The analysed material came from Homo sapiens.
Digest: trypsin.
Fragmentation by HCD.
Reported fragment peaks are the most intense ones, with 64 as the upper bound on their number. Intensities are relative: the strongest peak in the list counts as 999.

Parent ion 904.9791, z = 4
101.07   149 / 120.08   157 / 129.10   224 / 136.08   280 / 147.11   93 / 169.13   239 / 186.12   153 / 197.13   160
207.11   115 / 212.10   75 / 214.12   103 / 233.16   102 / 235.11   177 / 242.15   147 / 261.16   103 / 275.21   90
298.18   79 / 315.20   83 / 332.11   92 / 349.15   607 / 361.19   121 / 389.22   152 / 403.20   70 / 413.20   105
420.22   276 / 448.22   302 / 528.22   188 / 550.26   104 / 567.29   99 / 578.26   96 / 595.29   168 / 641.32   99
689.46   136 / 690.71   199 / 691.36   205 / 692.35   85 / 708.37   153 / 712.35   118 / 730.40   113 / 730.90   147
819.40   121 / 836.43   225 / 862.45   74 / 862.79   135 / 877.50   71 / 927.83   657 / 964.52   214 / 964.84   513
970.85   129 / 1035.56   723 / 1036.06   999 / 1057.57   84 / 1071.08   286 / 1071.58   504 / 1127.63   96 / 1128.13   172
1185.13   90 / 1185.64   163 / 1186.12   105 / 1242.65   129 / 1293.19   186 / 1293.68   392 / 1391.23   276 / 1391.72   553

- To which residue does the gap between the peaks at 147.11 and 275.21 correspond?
  Gap: 128.10 | Match: lysine (K) | Residue mass: 128.09

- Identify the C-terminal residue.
  Lysine, symbol K.

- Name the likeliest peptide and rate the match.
  YANVFLQPVTDDIAPGYHSIVQRPMDLSTIKK
Certainty: 0.99

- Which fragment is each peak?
  - 101.07: imm. Q
- 120.08: imm. F
- 129.10: y1-H2O
- 136.08: imm. Y
- 147.11: y1
- 169.13: int(PV-CO)
- 186.12: int(NV-CO)
- 197.13: int(PV)
- 207.11: a2
- 214.12: int(NV)
- 233.16: int(FL-CO)
- 235.11: b2
- 242.15: int(LQ)
- 261.16: int(FL)
- 275.21: y2
- 298.18: int(PVT)
- 332.11: int(TDD)
- 349.15: b3
- 361.19: int(NVF)
- 389.22: int(FLQ)
- 413.20: int(PVTD)
- 420.22: a4
- 448.22: b4
- 567.29: a5
- 578.26: b5-NH3
- 595.29: b5
- 641.32: int(PVTDDI)
- 689.46: y6
- 690.71: y18^3+
- 708.37: b6
- 819.40: b7-NH3
- 836.43: b7
- 862.45: b23^3+
- 862.79: b23^3+ iso1
- 927.83: y25^3+
- 1035.56: y18^2+
- 1036.06: y18^2+ iso1
- 1071.08: y19^2+
- 1071.58: y19^2+ iso1
- 1127.63: y20^2+
- 1128.13: y20^2+ iso1
- 1185.13: y21^2+
- 1185.64: y21^2+ iso1
- 1242.65: y22^2+
- 1293.19: y23^2+
- 1391.23: y25^2+